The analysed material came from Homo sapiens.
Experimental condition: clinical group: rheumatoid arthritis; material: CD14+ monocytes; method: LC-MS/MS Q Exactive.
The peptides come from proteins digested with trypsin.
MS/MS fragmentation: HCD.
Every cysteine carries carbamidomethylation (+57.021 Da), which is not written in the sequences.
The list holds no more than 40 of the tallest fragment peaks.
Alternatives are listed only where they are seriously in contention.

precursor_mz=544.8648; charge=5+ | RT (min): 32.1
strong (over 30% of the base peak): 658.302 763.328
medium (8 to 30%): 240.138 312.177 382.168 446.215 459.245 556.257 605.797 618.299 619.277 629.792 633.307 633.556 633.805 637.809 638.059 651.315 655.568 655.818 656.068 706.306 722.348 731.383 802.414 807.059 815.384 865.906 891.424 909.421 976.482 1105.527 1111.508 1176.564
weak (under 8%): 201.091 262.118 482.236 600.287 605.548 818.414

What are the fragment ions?
312.177: y2, 459.245: y3, 619.277: y4, 706.306: y5, 763.328: y6, 382.168: y6²⁺, 891.424: y7, 446.215: y7²⁺, 1111.508: y9, 556.257: y9²⁺, 629.792: y10²⁺, 658.302: y11²⁺, 722.348: y12²⁺, 815.384: y14²⁺, 865.906: y15²⁺, 909.421: y16²⁺, 807.059: y21³⁺, 262.118: internal-NF

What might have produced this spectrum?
{"TAENFRALSTGEKGFGYKGSCFHR": 0.99}

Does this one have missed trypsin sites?
No cut occurred after R6, K13 and K18, so the count is 3.

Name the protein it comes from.
Peptidyl-prolyl cis-trans isomerase A (PPIA, P62937), residues 32 to 55.

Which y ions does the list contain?
y2, y3, y4, y5, y6, y7, y9, y10, y11, y12, y14, y15, y16 and y21.

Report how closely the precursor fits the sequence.
We calculate m/z 544.8658, so the error is -1.8 ppm.